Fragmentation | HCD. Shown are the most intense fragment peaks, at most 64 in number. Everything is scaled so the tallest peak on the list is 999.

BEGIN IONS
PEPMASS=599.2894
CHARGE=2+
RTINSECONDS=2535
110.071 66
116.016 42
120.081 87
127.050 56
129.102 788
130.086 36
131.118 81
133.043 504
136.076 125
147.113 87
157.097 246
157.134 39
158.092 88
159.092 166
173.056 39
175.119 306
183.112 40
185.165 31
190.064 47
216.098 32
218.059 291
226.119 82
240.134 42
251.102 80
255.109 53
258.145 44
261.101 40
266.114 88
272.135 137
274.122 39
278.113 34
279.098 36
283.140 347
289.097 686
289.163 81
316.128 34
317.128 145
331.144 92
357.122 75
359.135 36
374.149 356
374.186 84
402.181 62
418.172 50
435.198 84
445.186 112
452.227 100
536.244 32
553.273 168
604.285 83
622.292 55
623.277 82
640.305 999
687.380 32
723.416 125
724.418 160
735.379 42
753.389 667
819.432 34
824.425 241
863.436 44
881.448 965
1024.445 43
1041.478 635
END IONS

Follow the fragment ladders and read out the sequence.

Charge 2+ and m/z 599.2894 put the neutral mass of the precursor at 1196.564 Da.

y series from the C-terminal end, starting value H2O + H+ (19.018):
y1 175.119: +156.101 = R
y2 289.163: +114.044 = N
y3 452.227: +163.064 = Y
y4 553.273: +101.046 = T
y5 640.305: +87.032 = S
y6 753.389: +113.084 = L/I
y7 824.425: +71.036 = A
y8 881.448: +57.023 = G
y9 1041.478: +160.030 = C(+57.02)
Spacing between the final y ion and MH+: 156.09 = perhaps R, or G + V (order unknown)

b series, N-terminal residue first, counted from a proton (1.007):
b 157.097: +156.090 = perhaps R, or G + V (order unknown)
b 317.128: +160.031 = C(+57.02)
b 374.149: +57.021 = G
b 445.186: +71.037 = A

What the steps support is {156.090}C[Carbamidomethyl]GALSTYNR; they leave the rest open. L stands for leucine or isoleucine, which have the same mass.

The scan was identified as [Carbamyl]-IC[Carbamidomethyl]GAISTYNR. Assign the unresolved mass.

Gap 156.090 -> [Carbamyl]-I (156.090)
The whole peptide comes to 1196.561 Da, against 1196.564 measured.

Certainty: 0.99
Annotation:
m/z 175.119: y1
m/z 289.163: y2
m/z 452.227: y3
m/z 553.273: y4
m/z 640.305: y5
m/z 753.389: y6
m/z 824.425: y7
m/z 881.448: y8
m/z 1041.478: y9
m/z 157.097: b1
m/z 317.128: b2
m/z 374.149: b3
m/z 445.186: b4
m/z 158.092: y1-NH3
m/z 272.135: y2-NH3
m/z 435.198: y3-NH3
m/z 536.244: y4-NH3
m/z 622.292: y5-H2O
m/z 623.277: y5-NH3
m/z 735.379: y6-H2O
m/z 863.436: y8-H2O
m/z 1024.445: y9-NH3
m/z 129.102: a1
m/z 190.064: C[Carbamidomethyl]G-CO internal
m/z 218.059: C[Carbamidomethyl]G internal
m/z 278.113: YN internal
m/z 289.097: C[Carbamidomethyl]GA internal
m/z 402.181: C[Carbamidomethyl]GAI internal
m/z 133.043: imm C(cam)
m/z 136.076: imm Y